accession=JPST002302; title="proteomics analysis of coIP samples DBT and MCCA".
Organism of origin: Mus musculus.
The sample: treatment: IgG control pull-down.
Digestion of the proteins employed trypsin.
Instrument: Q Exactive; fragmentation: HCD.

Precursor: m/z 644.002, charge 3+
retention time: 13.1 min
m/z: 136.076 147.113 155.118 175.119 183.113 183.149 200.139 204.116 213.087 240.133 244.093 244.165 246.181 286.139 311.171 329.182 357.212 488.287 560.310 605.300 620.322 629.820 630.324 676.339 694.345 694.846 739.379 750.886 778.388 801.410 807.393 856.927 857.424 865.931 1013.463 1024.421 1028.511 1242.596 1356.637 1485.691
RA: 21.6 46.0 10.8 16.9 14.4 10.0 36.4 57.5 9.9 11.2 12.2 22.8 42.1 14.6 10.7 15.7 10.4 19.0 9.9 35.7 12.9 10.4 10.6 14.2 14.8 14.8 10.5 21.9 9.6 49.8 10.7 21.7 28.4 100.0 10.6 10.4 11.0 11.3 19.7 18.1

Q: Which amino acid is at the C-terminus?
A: K = lysine.

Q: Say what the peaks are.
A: y1 = 147.113; y2 = 246.181; y11(2+) = 629.820; y12(2+) = 694.345; y13(2+) = 750.886; y14(2+) = 801.410; y15(2+) = 865.931; y16(3+) = 620.322; b2 = 200.139; b3 = 329.182; b14(2+) = 778.388; y3-H2O = 357.212; y15-H2O(2+) = 856.927; y15-NH3(2+) = 857.424; b2-NH3 = 183.113; b3-H2O = 311.171; internal EN = 244.093; y11(2+) iso1 = 630.324; y12(2+) iso1 = 694.846

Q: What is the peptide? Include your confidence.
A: AKQ[Deamidated]TLENERGELANEVK
ID confidence: firm, 99%